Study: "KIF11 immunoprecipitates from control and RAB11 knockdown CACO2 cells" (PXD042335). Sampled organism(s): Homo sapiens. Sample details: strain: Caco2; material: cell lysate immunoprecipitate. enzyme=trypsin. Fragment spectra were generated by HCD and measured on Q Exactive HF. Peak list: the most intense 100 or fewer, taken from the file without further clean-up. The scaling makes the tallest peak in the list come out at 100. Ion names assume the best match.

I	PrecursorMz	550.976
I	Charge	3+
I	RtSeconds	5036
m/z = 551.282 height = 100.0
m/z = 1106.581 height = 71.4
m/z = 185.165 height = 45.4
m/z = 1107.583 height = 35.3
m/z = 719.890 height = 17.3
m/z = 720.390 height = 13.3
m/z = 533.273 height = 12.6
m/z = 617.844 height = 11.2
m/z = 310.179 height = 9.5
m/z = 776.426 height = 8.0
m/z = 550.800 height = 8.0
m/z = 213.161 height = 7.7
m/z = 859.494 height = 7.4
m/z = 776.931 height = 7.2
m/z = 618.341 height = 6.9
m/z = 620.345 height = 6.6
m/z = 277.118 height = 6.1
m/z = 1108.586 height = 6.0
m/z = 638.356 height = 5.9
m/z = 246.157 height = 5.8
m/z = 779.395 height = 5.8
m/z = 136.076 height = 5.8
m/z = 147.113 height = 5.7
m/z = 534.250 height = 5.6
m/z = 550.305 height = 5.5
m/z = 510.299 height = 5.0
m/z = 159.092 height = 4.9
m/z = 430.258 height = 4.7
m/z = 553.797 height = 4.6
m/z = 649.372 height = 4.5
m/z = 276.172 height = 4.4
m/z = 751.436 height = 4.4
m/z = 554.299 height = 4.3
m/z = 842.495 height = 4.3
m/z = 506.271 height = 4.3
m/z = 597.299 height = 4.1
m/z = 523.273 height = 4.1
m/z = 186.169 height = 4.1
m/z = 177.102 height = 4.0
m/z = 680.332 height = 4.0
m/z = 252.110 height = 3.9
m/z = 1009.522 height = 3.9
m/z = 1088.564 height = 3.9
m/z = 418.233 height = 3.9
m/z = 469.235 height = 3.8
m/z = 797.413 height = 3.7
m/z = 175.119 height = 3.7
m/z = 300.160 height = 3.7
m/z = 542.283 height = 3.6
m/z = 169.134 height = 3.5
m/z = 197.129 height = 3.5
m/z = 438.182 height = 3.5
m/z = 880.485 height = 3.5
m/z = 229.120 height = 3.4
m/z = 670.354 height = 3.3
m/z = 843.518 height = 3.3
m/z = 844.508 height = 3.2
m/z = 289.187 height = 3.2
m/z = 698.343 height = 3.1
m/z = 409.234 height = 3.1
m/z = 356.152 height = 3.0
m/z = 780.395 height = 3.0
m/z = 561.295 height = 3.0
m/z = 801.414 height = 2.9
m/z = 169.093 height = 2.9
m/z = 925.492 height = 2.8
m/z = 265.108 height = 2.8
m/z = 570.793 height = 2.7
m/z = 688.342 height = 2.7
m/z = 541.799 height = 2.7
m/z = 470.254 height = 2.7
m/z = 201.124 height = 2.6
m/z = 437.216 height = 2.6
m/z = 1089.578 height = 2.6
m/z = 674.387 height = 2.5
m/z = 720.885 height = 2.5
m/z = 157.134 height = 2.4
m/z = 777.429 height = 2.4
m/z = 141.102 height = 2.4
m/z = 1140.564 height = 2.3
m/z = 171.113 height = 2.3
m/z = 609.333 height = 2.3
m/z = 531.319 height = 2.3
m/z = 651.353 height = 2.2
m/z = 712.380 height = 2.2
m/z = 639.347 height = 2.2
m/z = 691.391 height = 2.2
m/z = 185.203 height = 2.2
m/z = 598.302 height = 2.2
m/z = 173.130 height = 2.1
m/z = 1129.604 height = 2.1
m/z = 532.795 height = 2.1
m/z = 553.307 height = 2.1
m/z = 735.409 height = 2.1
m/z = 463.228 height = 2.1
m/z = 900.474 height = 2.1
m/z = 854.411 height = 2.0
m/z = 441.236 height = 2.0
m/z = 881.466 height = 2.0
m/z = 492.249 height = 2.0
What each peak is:
  147.11 y(1)
  310.18 y(2)
  510.30 y(4)
  638.36 y(5)
  751.44 y(6)
  880.49 y(7)
  1009.52 y(8)
  1106.58 y(9)
  553.80 y(9)++
  617.84 y(10)++
  719.89 y(12)++
  776.43 y(13)++
  213.16 b(2)
  900.47 b(8)
  620.35 y(5)-H2O
  1088.56 y(9)-H2O
  609.33 y(10)-NH3++
  185.17 a(2)
  171.11 int IG
  173.13 int TV-CO
  201.12 int TV
  276.17 int FK
  469.24 int PEEI
  492.25 int QTVY
  698.34 int PEEIQT
  136.08 imm(Y)
  186.17 a(2) iso1
  554.30 y(9)++ iso1
  618.34 y(10)++ iso1
  720.39 y(12)++ iso1
  720.89 y(12)++ iso2
  776.93 y(13)++ iso1
  777.43 y(13)++ iso2
  1107.58 y(9) iso1
  1108.59 y(9) iso2
Top candidate: VIGFKPEEIQTVYK, 99%
Calculated monoisotopic mass: 1649.9029 Da | Bonds covered: 11 of 13 | From protein: Unconventional myosin-Id (MYO1D, O94832) | Location: 256-269 | Protein's organism: Homo sapiens | Residues whose order the peaks leave open: G3-F4, T11-V12